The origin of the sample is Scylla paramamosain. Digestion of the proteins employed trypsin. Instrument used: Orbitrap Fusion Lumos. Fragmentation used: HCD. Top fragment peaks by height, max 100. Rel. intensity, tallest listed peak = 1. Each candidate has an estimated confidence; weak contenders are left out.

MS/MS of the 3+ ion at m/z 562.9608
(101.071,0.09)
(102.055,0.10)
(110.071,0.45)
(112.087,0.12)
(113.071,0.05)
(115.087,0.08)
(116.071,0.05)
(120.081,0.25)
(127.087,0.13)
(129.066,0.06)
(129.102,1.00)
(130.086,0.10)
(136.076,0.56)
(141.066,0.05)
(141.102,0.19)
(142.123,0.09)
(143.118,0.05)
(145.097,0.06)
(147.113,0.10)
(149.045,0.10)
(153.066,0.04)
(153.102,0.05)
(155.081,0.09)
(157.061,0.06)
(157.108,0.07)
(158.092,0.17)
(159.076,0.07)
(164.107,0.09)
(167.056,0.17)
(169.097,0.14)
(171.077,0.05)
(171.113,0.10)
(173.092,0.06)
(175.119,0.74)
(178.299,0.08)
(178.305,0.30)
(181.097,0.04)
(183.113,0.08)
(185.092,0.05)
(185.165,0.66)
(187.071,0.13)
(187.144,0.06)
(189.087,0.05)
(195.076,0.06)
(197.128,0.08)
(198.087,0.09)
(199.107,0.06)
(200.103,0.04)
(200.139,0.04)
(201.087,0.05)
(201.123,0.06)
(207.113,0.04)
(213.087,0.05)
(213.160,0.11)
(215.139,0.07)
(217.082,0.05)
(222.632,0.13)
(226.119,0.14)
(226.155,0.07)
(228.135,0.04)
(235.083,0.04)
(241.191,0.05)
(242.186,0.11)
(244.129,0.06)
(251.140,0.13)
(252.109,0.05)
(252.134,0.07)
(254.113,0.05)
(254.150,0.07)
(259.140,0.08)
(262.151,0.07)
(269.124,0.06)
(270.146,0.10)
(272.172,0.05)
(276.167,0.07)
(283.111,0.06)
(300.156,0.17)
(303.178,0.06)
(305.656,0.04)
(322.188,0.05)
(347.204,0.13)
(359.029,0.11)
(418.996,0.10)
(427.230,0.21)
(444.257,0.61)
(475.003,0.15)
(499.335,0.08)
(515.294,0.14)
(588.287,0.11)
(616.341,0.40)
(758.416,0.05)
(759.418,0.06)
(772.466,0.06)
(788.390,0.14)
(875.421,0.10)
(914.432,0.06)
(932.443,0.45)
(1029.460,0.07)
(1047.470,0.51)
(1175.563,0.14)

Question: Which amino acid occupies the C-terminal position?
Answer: Arginine [R].

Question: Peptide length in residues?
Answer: Its length is 17 residues.

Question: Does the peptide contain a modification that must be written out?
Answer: Modifications to report: none.

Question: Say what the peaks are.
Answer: 102.06 = immonium E, 112.09 = immonium R-NH3, 157.11 = y1-H2O, 158.09 = y1-NH3, 175.12 = y1, 185.17 = a2, 213.16 = b2, 222.63 = y4²⁺, 242.19 = a3, 252.13 = int(TAP-H2O), 259.14 = y2-NH3, 270.15 = int(TAP), 276.17 = y2, 300.16 = int(LGE), 347.20 = y3, 427.23 = y4-NH3, 444.26 = y4, 515.29 = y5, 588.29 = y12²⁺, 616.34 = y6, 788.39 = y8, 875.42 = y9, 914.43 = y10-H2O, 932.44 = y10, 1029.46 = y11-H2O, 1047.47 = y11, 1175.56 = y12

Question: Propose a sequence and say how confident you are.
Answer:
* VLGEIKDGSGDTAPATR, probability 0.99

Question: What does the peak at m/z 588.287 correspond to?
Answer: Ion y12²⁺ is the peak at m/z 588.287: the last 12 residues (KDGSGDTAPATR), charge 2+.

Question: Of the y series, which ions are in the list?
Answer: y1, y2, y3, y4, y5, y6, y8, y9, y10, y11 and y12.

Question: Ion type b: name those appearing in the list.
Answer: b2.

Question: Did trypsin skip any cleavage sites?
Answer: The enzyme failed to cut after K6, giving a count of 1.